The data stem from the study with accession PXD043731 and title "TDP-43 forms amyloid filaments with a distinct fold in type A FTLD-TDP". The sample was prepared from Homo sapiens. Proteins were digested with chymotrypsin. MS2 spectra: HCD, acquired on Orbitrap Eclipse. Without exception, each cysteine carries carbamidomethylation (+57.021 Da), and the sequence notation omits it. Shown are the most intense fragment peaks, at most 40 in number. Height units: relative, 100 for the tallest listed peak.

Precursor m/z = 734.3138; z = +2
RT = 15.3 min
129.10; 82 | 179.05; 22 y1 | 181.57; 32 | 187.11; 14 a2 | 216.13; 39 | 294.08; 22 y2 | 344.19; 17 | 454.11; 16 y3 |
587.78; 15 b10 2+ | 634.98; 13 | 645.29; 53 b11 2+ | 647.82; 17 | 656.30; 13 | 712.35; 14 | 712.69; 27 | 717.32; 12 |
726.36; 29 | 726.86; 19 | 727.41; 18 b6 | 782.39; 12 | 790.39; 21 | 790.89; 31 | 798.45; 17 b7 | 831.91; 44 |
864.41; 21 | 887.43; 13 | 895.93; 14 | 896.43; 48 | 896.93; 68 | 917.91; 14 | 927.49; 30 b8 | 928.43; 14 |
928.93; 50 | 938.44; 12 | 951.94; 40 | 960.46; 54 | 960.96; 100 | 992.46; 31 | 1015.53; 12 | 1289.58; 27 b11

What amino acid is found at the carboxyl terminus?
Cysteine, i.e. C.

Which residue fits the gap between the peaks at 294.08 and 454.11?
The gap comes to 160.03. The residue that fits is cysteine (C) with carbamidomethylation, residue mass 160.03.

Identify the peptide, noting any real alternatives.
DVVRKEAESCDC, 0.99